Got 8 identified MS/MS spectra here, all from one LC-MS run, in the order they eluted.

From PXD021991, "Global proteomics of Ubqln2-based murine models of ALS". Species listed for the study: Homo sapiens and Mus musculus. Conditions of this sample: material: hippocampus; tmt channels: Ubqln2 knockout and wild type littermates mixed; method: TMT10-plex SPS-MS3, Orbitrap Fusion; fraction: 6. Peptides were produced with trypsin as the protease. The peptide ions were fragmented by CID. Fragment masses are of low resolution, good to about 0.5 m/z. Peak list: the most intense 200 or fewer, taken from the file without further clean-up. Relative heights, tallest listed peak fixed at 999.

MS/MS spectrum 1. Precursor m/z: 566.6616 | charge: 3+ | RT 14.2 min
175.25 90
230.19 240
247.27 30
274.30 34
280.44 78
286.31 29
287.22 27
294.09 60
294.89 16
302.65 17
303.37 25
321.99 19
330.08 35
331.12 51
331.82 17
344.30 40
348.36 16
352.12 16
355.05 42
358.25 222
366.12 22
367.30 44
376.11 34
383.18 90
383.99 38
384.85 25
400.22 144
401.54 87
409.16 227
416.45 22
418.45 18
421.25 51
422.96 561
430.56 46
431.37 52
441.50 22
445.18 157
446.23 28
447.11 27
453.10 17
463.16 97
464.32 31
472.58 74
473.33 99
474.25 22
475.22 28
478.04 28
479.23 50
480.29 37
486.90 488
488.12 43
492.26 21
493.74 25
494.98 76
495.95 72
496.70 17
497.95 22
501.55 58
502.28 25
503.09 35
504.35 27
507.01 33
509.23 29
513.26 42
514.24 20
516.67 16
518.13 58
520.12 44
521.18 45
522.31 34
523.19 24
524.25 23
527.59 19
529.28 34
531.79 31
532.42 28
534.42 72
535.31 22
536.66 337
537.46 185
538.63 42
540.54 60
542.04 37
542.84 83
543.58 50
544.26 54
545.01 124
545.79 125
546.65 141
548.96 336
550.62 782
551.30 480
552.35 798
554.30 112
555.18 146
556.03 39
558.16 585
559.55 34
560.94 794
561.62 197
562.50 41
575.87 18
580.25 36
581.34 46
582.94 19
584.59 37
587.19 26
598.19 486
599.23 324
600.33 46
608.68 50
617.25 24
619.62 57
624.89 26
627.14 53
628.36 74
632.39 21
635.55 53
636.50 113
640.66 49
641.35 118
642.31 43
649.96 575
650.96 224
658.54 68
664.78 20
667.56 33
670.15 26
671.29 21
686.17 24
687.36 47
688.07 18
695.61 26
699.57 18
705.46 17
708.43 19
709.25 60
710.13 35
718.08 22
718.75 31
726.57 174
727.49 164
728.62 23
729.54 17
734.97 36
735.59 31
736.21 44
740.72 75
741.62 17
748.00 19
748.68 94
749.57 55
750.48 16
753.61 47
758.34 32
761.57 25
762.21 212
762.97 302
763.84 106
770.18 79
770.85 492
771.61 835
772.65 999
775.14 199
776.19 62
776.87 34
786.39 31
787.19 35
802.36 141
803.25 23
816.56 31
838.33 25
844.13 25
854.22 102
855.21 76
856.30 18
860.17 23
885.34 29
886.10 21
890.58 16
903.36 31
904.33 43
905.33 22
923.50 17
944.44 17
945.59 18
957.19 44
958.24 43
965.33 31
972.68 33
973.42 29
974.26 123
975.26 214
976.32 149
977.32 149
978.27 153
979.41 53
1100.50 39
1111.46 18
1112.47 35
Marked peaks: 175.25 (y1), 400.22 (y4), 598.19 (y6), 358.25 (b2++), 422.96 (b3++), 972.68 (b4), 486.90 (b4++), 550.62 (b5++), 649.96 (b7++), 383.18 (y4-NH3), 560.94 (precursor-H2O+++)
Putative peptide: (tmt)-K(tmt)QEQQPTPGAR
Match probability: 0.99
Mass error: +0.2 ppm
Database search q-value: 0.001
From protein: Inactive dipeptidyl peptidase 10 (Dpp10, Q6NXK7)
Position in protein: 2-12
Neutral mass: 1696.963 Da
Order taken from the database: K1-Q2, P6-T7, P8-A10

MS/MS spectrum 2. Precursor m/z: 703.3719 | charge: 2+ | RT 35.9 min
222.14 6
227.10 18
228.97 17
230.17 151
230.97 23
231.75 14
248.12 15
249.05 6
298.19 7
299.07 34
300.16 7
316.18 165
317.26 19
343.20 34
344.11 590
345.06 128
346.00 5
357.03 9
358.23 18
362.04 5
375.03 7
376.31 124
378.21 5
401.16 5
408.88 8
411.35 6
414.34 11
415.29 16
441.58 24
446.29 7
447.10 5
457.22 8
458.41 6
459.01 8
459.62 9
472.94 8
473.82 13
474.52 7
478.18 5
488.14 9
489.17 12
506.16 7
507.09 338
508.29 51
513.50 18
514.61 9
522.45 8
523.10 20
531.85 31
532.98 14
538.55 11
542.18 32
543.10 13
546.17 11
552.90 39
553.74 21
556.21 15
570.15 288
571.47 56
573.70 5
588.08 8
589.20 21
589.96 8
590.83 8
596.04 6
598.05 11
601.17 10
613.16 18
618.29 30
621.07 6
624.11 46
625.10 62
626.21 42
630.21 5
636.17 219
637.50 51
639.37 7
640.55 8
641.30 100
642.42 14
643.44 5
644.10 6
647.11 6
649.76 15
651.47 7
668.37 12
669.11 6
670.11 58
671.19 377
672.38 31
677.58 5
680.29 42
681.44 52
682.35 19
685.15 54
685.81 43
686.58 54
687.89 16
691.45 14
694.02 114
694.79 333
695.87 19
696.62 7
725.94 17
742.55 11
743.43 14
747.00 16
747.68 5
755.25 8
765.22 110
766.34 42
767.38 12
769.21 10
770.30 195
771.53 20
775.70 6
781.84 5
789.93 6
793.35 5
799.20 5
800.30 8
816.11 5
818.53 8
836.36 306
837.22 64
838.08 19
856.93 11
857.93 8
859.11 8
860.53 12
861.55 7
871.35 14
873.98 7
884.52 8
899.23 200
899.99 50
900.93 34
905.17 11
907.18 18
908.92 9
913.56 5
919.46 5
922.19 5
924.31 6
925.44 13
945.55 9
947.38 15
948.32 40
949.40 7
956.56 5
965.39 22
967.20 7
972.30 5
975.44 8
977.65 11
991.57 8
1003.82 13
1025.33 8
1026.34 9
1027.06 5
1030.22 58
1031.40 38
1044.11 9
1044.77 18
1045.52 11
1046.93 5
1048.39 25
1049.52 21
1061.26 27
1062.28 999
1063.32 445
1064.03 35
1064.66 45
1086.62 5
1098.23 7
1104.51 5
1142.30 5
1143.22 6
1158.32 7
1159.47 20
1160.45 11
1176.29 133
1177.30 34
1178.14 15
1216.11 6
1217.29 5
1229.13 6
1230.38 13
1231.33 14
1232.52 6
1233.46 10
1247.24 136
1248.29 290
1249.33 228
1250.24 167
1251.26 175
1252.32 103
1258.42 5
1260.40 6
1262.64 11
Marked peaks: 376.31 (y1), 507.09 (y2), 636.17 (y3), 765.22 (y4), 836.36 (y5), 965.39 (y6), 1062.28 (y7), 531.85 (y7++), 344.11 (b1), 570.15 (b3), 641.30 (b4), 770.30 (b5), 899.23 (b6), 1030.22 (b7), 618.29 (y3-H2O), 948.32 (y6-NH3), 624.11 (b4-NH3), 316.18 (a1), 542.18 (a3), 694.02 (precursor-H2O++), 508.29 (y2 isotope), 642.42 (b4 isotope), 766.34 (y4 isotope), 837.22 (y5 isotope), 949.40 (y6-NH3 isotope), 1031.40 (b7 isotope), 1063.32 (y7 isotope)
Putative peptide: (tmt)-NPEAEEMK(tmt)
Match probability: 0.99
Mass error: -2.3 ppm
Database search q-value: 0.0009
Neutral mass: 1404.729 Da
Order taken from the database: none

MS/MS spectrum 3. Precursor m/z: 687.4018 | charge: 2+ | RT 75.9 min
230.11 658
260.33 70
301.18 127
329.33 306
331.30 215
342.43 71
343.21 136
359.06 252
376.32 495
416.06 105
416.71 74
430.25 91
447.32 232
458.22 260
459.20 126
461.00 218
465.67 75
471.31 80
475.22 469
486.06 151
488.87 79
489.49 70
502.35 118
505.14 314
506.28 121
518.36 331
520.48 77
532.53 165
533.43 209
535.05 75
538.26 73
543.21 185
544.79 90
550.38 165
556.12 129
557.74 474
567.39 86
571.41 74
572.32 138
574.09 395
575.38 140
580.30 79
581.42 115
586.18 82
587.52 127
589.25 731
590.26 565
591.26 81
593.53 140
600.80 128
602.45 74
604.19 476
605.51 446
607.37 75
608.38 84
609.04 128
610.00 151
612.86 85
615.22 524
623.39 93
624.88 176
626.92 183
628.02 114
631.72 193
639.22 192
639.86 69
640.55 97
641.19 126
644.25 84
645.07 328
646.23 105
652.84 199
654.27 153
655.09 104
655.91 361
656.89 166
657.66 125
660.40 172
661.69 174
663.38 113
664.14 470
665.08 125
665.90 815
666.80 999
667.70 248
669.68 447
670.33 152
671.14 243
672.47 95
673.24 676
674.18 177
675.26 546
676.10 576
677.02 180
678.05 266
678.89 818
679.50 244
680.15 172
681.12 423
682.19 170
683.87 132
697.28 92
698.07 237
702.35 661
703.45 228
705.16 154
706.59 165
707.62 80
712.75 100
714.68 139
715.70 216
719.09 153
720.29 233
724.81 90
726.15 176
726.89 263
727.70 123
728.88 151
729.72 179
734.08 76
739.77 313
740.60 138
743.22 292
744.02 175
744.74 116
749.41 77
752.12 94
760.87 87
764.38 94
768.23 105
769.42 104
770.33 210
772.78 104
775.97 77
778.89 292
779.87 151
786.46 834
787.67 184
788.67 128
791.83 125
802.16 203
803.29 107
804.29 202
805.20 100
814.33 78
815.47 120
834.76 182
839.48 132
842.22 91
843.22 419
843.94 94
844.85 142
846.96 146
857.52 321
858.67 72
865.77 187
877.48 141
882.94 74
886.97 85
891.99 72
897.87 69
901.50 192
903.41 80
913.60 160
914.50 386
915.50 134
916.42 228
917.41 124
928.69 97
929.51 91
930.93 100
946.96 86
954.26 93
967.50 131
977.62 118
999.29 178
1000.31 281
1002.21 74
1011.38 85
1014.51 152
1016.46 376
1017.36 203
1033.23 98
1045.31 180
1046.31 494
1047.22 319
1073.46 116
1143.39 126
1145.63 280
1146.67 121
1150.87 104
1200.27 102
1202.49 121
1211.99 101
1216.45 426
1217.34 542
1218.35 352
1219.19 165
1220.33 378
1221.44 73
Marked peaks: 702.35 (y7), 916.42 (y9), 329.33 (b1), 458.22 (b2), 571.41 (b3), 672.47 (b4), 913.60 (b7), 1014.51 (b8), 301.18 (a1), 430.25 (a2), 703.45 (y7 isotope), 917.41 (y9 isotope)
Putative peptide: (tmt)-VEITAVATQGR
Match probability: 0.90
Mass error: +1.0 ppm
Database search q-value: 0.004
Neutral mass: 1372.789 Da
Order taken from the database: A5-A7, Q9-R11

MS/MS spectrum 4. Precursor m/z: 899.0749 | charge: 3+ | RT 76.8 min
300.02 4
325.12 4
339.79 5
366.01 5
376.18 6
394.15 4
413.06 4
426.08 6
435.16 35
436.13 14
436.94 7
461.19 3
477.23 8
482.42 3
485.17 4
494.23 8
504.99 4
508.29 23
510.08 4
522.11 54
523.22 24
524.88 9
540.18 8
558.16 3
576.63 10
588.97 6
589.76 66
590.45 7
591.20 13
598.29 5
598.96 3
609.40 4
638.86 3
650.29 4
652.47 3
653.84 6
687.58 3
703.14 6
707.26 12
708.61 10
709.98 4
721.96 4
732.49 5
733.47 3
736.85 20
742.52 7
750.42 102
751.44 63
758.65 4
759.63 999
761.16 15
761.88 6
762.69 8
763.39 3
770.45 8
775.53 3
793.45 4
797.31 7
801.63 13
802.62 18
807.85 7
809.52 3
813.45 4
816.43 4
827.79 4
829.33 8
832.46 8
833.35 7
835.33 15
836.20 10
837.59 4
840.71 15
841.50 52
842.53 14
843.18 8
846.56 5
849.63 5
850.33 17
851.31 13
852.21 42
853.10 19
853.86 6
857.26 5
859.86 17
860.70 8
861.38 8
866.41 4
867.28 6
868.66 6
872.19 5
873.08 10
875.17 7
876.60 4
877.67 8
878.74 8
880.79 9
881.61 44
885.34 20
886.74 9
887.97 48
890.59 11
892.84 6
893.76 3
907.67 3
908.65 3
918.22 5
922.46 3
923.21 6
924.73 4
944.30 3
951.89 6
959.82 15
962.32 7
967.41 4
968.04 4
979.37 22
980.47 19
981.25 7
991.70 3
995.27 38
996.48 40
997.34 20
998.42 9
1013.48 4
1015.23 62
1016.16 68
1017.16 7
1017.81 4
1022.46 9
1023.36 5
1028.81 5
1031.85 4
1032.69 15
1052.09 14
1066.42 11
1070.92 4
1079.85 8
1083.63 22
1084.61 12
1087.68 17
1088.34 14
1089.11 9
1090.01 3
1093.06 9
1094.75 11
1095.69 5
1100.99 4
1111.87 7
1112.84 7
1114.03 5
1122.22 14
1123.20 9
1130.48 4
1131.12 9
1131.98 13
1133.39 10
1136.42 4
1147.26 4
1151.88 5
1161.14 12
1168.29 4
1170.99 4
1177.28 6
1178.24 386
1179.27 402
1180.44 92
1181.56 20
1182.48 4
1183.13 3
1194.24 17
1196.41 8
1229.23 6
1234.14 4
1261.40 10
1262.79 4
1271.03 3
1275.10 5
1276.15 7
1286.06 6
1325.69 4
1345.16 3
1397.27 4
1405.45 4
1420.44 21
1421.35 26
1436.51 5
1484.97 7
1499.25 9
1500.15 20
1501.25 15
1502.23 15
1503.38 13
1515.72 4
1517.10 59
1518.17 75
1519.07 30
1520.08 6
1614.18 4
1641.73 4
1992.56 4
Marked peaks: 435.16 (y3), 522.11 (y4), 979.37 (y10), 1420.44 (y14), 759.63 (y15++), 852.21 (b5), 1015.23 (b6), 508.29 (b6++), 1178.24 (b7), 995.27 (b15++), 1179.27 (b20++), 750.42 (y15-H2O++), 436.13 (y3 isotope), 523.22 (y4 isotope), 853.10 (b5 isotope)
Putative peptide: (tmt)-ESYQDYYPPETNGNTGGASPYR
Match probability: 0.90
Mass error: -0.3 ppm
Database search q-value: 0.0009
From protein: Amyloid-beta A4 precursor protein-binding family A member 2 (Apba2, P98084)
Position in protein: 191-212
Neutral mass: 2694.203 Da
Order taken from the database: E1-D5, P9-N12, G13-T15, G16-A18, Y21-R22

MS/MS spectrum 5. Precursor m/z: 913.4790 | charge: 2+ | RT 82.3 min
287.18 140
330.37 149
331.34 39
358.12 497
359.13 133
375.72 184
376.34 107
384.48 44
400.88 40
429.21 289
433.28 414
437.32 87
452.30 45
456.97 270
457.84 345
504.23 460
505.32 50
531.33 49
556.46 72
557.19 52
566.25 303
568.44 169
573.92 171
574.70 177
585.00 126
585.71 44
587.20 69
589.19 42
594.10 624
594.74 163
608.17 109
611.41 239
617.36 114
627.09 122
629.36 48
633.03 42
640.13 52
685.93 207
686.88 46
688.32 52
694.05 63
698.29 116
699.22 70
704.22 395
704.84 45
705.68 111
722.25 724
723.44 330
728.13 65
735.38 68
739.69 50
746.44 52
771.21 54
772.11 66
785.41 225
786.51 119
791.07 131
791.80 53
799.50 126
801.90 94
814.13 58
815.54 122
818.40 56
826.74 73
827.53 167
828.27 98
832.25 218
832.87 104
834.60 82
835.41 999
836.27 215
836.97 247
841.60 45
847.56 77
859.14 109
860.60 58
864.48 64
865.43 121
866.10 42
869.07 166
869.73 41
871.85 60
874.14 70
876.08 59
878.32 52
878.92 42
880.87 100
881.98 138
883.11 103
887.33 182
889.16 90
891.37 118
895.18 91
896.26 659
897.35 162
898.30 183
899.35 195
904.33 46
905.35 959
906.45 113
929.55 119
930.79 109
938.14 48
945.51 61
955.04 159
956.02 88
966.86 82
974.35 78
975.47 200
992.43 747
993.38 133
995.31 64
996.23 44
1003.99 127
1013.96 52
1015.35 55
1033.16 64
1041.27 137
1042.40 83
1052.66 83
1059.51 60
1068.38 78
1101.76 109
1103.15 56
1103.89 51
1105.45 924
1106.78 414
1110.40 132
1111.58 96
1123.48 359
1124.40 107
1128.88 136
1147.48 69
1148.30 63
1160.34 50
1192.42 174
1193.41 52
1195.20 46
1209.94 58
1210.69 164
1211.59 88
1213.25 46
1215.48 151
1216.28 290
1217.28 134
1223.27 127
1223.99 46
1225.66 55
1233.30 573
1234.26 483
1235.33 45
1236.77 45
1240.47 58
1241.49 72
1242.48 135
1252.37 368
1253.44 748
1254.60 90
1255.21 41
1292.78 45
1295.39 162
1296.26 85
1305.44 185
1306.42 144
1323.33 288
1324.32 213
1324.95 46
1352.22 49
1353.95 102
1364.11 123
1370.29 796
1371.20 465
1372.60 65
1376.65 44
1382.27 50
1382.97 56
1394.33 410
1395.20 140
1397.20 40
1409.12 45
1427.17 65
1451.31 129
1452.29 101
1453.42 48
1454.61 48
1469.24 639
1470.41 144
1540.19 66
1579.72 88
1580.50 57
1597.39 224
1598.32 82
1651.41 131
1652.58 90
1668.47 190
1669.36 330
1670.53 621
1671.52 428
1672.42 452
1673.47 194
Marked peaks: 698.29 (y6), 785.41 (y7), 898.30 (y8), 1252.37 (y11), 627.09 (y11++), 358.12 (b1), 799.50 (b5), 287.18 (y2-NH3), 557.19 (b3-NH3), 330.37 (a1), 905.35 (precursor-NH3++), 359.13 (b1 isotope), 786.51 (y7 isotope)
Putative peptide: (tmt)-QSEPQEISLPSPER
Match probability: 0.90
Mass error: +0.8 ppm
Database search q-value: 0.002
From protein: Tenascin (Tnc, Q80YX1)
Position in protein: 1569-1582
Neutral mass: 1824.943 Da
Order taken from the database: S2-E3, P4-Q5, L9-R14

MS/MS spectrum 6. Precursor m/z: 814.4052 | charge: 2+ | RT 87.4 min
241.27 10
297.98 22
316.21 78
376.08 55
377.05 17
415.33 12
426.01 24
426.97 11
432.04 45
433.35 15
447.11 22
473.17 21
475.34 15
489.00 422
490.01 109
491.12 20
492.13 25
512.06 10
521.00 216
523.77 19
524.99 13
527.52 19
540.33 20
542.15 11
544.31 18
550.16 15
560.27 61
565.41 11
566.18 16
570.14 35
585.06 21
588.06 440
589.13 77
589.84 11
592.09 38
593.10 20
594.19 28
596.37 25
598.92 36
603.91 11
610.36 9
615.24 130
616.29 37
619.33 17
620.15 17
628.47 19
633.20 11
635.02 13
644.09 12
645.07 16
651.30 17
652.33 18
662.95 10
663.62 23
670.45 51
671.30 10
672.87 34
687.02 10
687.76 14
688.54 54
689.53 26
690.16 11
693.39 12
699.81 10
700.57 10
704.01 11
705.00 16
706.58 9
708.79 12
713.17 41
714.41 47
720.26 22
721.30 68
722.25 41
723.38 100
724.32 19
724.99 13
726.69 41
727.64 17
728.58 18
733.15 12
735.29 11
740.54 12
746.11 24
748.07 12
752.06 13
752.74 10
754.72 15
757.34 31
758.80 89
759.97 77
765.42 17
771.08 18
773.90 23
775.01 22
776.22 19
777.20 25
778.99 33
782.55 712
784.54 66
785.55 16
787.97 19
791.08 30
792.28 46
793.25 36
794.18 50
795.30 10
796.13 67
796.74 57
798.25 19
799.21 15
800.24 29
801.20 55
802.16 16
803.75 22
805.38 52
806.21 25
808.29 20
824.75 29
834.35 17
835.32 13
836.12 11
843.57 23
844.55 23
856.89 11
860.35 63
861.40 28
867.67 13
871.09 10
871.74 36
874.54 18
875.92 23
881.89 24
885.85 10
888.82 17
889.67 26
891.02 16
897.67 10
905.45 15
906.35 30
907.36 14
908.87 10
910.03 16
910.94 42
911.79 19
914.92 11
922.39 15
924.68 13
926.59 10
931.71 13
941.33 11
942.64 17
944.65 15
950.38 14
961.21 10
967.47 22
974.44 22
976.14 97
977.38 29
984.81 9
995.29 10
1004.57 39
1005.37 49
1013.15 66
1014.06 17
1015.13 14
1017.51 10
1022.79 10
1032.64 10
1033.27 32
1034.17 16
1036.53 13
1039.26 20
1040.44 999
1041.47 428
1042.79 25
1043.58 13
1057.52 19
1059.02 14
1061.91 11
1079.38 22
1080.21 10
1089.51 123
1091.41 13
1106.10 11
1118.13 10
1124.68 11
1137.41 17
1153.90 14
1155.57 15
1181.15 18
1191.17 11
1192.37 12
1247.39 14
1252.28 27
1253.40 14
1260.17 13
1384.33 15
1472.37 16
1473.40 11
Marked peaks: 376.08 (y1), 447.11 (y2), 615.24 (y4), 1040.44 (y8), 521.00 (y8++), 432.04 (b3), 489.00 (b4), 588.06 (b5), 377.05 (y1 isotope), 490.01 (b4 isotope), 589.13 (b5 isotope), 616.29 (y4 isotope), 1041.47 (y8 isotope)
Putative peptide: (ac)-MEEGVPC(cam)PAPAAK(tmt)
Match probability: 0.85
Mass error: +0.6 ppm
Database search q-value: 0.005
Neutral mass: 1626.796 Da
Order taken from the database: M1-E3, P6-A9, P10-A11

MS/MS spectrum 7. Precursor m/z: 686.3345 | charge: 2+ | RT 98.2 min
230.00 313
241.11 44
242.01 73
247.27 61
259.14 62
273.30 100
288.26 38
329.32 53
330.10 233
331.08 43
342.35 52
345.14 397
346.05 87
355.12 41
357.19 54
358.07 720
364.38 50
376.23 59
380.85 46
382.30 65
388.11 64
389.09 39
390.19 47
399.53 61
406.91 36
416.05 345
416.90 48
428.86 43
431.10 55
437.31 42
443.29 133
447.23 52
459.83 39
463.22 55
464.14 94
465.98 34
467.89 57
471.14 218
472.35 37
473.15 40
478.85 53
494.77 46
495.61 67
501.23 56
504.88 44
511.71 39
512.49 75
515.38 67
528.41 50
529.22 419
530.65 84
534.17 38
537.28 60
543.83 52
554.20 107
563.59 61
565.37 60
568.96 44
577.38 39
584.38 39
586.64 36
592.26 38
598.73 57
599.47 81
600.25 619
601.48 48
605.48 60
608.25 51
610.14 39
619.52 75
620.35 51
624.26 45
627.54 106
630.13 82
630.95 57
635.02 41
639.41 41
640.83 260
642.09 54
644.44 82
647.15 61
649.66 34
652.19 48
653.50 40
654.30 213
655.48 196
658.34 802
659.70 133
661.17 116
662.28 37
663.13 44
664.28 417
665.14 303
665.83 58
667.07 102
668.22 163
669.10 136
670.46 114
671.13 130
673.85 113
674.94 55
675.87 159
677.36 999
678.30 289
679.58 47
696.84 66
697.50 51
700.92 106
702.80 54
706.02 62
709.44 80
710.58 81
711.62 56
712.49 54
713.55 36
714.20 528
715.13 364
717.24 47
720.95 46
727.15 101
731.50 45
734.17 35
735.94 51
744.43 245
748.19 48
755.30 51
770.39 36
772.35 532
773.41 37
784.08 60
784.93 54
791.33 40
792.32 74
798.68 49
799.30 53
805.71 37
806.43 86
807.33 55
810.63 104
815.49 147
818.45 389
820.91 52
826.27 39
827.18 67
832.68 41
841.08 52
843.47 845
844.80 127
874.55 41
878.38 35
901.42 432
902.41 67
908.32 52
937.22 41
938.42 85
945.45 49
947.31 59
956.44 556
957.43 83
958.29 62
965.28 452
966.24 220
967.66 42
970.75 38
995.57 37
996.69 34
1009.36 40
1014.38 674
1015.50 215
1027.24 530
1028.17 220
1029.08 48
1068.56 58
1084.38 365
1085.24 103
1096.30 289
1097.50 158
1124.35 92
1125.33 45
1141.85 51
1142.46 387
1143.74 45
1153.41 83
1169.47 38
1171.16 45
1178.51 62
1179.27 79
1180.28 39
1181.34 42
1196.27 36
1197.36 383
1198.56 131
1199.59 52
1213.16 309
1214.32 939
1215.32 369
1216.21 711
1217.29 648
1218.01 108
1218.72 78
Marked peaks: 554.20 (y4), 714.20 (y5), 843.47 (y6), 956.44 (y7), 1027.24 (y8), 345.14 (b1), 416.05 (b2), 529.22 (b3), 658.34 (b4), 818.45 (b5), 965.28 (b6), 1096.30 (b7), 1197.36 (b8), 938.42 (y7-H2O), 388.11 (a2), 501.23 (a3), 677.36 (precursor-H2O++), 416.90 (b2 isotope), 957.43 (y7 isotope), 966.24 (b6 isotope), 1028.17 (y8 isotope), 1097.50 (b7 isotope), 1198.56 (b8 isotope)
Putative peptide: (tmt)-DAIEC(cam)FMTR
Match probability: 0.99
Mass error: +1.4 ppm
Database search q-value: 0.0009
Neutral mass: 1370.654 Da
Order taken from the database: none

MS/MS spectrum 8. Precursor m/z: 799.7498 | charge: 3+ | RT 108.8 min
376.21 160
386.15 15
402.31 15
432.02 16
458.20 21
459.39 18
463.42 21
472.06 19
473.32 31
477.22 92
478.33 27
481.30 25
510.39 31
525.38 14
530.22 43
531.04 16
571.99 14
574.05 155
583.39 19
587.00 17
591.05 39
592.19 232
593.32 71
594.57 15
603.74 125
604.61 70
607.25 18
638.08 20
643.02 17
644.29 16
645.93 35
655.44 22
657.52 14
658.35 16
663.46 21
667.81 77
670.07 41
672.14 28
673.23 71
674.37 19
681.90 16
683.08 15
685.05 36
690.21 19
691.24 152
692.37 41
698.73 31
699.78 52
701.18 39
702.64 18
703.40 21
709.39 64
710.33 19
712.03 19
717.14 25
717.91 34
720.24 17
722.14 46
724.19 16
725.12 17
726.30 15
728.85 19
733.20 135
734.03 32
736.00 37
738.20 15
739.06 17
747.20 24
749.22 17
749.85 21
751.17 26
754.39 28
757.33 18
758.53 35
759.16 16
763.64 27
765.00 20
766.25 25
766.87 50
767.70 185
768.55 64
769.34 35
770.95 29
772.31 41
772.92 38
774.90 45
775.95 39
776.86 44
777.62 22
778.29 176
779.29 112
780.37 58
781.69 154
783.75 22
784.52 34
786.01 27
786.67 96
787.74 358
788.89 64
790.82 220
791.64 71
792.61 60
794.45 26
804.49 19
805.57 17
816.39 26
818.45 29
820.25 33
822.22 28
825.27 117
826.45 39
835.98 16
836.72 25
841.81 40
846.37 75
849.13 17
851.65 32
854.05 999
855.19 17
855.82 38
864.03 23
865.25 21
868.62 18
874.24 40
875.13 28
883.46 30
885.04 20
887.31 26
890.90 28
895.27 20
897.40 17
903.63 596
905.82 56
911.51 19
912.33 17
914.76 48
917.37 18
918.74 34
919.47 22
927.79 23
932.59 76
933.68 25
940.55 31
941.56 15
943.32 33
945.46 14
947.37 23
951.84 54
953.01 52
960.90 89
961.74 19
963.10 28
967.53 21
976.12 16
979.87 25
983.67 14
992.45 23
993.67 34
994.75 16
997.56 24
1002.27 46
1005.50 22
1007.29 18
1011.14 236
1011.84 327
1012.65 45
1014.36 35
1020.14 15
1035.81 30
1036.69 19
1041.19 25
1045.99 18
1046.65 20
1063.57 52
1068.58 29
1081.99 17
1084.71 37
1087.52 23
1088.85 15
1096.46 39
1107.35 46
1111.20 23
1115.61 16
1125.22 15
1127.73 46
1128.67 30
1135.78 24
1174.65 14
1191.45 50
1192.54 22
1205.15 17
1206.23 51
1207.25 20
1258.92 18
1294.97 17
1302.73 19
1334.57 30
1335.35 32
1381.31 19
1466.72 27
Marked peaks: 376.21 (y1), 477.22 (y2), 592.19 (y3), 691.24 (y4), 1063.57 (y7), 786.67 (y12++), 825.27 (b7), 1107.35 (b10), 603.74 (b11++), 1334.57 (b12), 733.20 (b13++), 854.05 (b15++), 903.63 (b16++), 960.90 (b17++), 1011.84 (b18++), 778.29 (y12-NH3++ or y12-H2O++), 478.33 (y2 isotope), 593.32 (y3 isotope), 692.37 (y4 isotope), 826.45 (b7 isotope)
Putative peptide: (tmt)-GGYGGGM(ox)PANVQMQLVDTK(tmt)
Match probability: 0.99
Mass error: +1.7 ppm
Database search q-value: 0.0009
From protein: CDC42 small effector protein 2 (CDC42SE2, Q9NRR3)
Position in protein: 64-82
Neutral mass: 2396.228 Da
Order taken from the database: G1-M7, P8-N10, Q14-L15